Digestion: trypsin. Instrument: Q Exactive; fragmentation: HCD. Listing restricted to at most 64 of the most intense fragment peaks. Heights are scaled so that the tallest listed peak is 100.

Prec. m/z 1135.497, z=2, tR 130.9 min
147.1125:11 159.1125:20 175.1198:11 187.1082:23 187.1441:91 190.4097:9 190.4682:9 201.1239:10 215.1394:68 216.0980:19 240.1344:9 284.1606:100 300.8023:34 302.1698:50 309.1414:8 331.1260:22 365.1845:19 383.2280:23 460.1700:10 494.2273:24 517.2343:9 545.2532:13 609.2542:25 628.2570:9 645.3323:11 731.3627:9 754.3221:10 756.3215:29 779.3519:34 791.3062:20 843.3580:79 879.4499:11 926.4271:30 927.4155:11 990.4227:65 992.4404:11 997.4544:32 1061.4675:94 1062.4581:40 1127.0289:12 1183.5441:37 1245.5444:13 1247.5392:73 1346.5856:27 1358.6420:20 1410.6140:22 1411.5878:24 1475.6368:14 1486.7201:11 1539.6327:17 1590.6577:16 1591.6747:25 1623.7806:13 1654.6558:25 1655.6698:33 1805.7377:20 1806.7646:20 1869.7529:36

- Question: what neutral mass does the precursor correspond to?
  Applying (m/z − 1.00728) × 2 yields 2268.979 Da.

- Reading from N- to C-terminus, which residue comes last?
  The residue is lysine (K).

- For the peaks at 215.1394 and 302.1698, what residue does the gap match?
  The residue mass of serine (S) is 87.0320, which matches the gap of 87.0304.

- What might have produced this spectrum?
  TLSVSQDEYWAFSFDEM(ox)AK
Conf.: almost certain
Runners-up: nothing close

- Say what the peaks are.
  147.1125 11 y_1
159.1125 20 int(SV-CO)
175.1198 11 ?
187.1082 23 int(SV)
187.1441 91 a_2
190.4097 9 ?
190.4682 9 ?
201.1239 10 y_2-NH3
215.1394 68 b_2
216.0980 19 int(SQ)
240.1344 9 ?
284.1606 100 b_3-H2O
300.8023 34 ?
302.1698 50 b_3
309.1414 8 ?
331.1260 22 int(SQD)
365.1845 19 y_3
383.2280 23 b_4-H2O
460.1700 10 int(SQDE)
494.2273 24 y_4
517.2343 9 ?
545.2532 13 y_5-CH4SO
609.2542 25 y_5
628.2570 9 ?
645.3323 11 ?
731.3627 9 b_7
754.3221 10 ?
756.3215 29 y_6
779.3519 34 y_7-CH4SO
791.3062 20 ?
843.3580 79 y_7
879.4499 11 ?
926.4271 30 y_8-CH4SO
927.4155 11 ?
990.4227 65 y_8
992.4404 11 ?
997.4544 32 ?
1061.4675 94 y_9
1062.4581 40 ?
1127.0289 12 ?
1183.5441 37 y_10-CH4SO
1245.5444 13 ?
1247.5392 73 y_10
1346.5856 27 ?
1358.6420 20 ?
1410.6140 22 y_11
1411.5878 24 ?
1475.6368 14 y_12-CH4SO
1486.7201 11 ?
1539.6327 17 y_12
1590.6577 16 ?
1591.6747 25 ?
1623.7806 13 ?
1654.6558 25 y_13
1655.6698 33 y_13 13C
1805.7377 20 ?
1806.7646 20 ?
1869.7529 36 y_15

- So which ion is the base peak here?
  m/z 284.1606 represents b_3-H2O, namely the first 3 residues (TLS), charge 1+ after loss of water.

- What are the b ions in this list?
  b2, b3 and b7.

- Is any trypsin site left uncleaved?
  No.

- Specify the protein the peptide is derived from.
  Lysosomal acid lipase/cholesteryl ester hydrolase (Lipa, Q64194), residues 129 to 147.